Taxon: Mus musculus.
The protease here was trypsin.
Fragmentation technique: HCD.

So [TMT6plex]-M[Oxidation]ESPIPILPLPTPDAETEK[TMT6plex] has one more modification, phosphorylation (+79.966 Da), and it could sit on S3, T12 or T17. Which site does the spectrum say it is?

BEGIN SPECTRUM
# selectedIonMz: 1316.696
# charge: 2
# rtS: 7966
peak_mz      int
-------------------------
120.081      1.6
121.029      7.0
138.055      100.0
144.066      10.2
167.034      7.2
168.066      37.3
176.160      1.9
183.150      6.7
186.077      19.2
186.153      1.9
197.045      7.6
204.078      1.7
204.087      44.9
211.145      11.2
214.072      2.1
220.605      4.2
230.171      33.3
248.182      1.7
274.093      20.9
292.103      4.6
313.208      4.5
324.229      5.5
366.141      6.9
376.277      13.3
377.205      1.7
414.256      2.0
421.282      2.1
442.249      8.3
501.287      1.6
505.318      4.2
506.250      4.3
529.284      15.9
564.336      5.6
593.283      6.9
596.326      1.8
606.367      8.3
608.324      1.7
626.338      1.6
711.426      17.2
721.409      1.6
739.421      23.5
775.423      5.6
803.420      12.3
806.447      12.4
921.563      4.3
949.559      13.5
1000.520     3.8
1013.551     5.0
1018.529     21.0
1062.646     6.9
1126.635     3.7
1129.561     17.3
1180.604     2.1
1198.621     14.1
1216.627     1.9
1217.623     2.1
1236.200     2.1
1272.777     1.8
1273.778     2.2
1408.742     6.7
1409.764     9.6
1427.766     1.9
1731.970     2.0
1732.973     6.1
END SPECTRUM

The ion evidence from y3 at 606.367, y5 at 806.447 and y7 at 1018.529 matches a modified T12 and not a modification on T17. b3 at 593.283, b5 at 803.420 and b7 at 1013.551 can be matched with the modification on T12, but not with it on S3. Site: T12. Peptide: [TMT6plex]-M[Oxidation]ESPIPILPLPT[Phospho]PDAETEK[TMT6plex].

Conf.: near certain
Peak assignments:
y1: 376.277
y2: 505.318
y3: 606.367
y5: 806.447
y7: 1018.529
b1: 377.205
b2: 506.250
b3: 593.283
b5: 803.420
b7: 1013.551
b8: 1126.635
y7-H2O: 1000.520
y9-H3PO4: 1198.621
y14-H3PO4: 1731.970
b2-CH4SO: 442.249
b3-CH4SO: 529.284
b4-CH4SO: 626.338
b5-CH4SO: 739.421
b7-CH4SO: 949.559
b8-CH4SO: 1062.646
b10-CH4SO: 1272.777
a5: 775.423
cleaved tag: 230.171
b10-CH4SO iso1: 1273.778